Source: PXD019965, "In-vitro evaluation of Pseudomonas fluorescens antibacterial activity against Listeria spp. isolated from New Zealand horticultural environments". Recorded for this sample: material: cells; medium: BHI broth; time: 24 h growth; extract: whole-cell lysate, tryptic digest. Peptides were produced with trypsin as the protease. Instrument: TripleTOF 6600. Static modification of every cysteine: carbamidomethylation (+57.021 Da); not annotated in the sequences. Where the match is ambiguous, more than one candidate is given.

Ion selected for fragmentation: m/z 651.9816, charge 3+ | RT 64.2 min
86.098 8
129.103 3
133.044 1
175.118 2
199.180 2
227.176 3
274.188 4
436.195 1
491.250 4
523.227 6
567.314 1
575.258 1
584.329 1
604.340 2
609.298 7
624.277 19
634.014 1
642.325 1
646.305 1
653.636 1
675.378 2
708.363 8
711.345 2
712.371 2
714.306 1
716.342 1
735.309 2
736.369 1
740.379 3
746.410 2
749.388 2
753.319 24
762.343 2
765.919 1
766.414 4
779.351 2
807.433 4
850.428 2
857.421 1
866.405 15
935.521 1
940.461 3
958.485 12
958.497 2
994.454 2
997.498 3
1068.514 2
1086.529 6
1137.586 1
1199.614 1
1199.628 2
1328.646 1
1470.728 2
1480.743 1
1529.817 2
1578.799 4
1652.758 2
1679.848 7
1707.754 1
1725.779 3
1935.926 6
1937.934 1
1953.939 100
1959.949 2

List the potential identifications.
* CNTVNDISDKVVGYDVR - 0.99

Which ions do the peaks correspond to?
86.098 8 immonium L/I
129.103 3 ?
133.044 1 a1
175.118 2 y1
199.180 2 ?
227.176 3 ?
274.188 4 y2
436.195 1 ?
491.250 4 ?
523.227 6 ?
567.314 1 ?
575.258 1 ?
584.329 1 ?
604.340 2 ?
609.298 7 y5
624.277 19 ?
634.014 1 ?
642.325 1 ?
646.305 1 precursor-NH3+++
653.636 1 ?
675.378 2 ?
708.363 8 y6
711.345 2 ?
712.371 2 ?
714.306 1 ?
716.342 1 ?
735.309 2 ?
736.369 1 ?
740.379 3 y13++
746.410 2 ?
749.388 2 ?
753.319 24 ?
762.343 2 ?
765.919 1 ?
766.414 4 ?
779.351 2 ?
807.433 4 y7
850.428 2 ?
857.421 1 ?
866.405 15 ?
935.521 1 y8
940.461 3 ?
958.485 12 ?
958.497 2 ?
994.454 2 ?
997.498 3 ?
1068.514 2 ?
1086.529 6 ?
1137.586 1 y10
1199.614 1 ?
1199.628 2 ?
1328.646 1 ?
1470.728 2 ?
1480.743 1 ?
1529.817 2 ?
1578.799 4 y14
1652.758 2 ?
1679.848 7 y15
1707.754 1 ?
1725.779 3 ?
1935.926 6 ?
1937.934 1 ?
1953.939 100 ?
1959.949 2 ?
Likely also present: LVTAYYTGQPDAAISTQR/3 at m/z 652.33, with 604.340 [y5], 675.378 [y6], 746.410 [y7], 958.485 [y9], 997.498 [b9]